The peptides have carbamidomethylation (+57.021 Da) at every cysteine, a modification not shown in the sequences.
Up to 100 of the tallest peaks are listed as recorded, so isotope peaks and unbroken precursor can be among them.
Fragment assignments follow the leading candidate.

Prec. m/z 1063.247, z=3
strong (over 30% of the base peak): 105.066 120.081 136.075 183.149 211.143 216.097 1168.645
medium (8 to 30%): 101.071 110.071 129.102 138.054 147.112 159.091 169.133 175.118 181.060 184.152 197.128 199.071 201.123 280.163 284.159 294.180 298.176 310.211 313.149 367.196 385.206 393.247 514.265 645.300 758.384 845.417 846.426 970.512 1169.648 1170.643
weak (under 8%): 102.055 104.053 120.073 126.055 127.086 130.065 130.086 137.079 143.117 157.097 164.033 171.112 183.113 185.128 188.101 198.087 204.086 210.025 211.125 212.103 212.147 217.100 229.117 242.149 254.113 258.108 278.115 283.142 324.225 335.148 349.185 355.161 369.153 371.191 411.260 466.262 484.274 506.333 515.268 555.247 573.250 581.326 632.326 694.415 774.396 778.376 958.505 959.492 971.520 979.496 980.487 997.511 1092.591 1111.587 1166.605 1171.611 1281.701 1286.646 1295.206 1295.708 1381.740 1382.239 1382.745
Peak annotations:
101.071,imm Q
102.055,imm E
104.053,imm M
110.071,imm H
120.081,imm F
129.102,y1-H2O
130.086,y1-NH3
136.075,imm Y
137.079,imm Y iso1
147.112,y1
188.101,a2
198.087,b2-H2O
199.071,b2-NH3
216.097,b2
217.100,b2 iso1
280.163,int. PIS-H2O
284.159,int. SPV
294.180,y2
298.176,int. PIS
310.211,int. PVI
313.149,b3
324.225,int. LLP
371.191,y6-NH3^2+
385.206,int. PISS
411.260,int. PLLS
514.265,y4
515.268,y4 iso1
581.326,int. PISSPV
645.300,y5
758.384,y6
845.417,y7
846.426,y7 iso1
958.505,y8
1168.645,y10
1169.648,y10 iso1
1170.643,y10 iso2
Interpretation: SQPISSPVILQFGHAETLLPLLSLMGYFK selected as M+1
Posterior probability: 0.60
Other candidates: SQPISSPVILQ(+0.98)FGHAETLLPLLSLMGYFK [0.30]
Precursor neutral mass: 3186.719 Da (M+1 peak)

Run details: This one is from Homo sapiens. Enzyme: trypsin. Fragmentation type: HCD.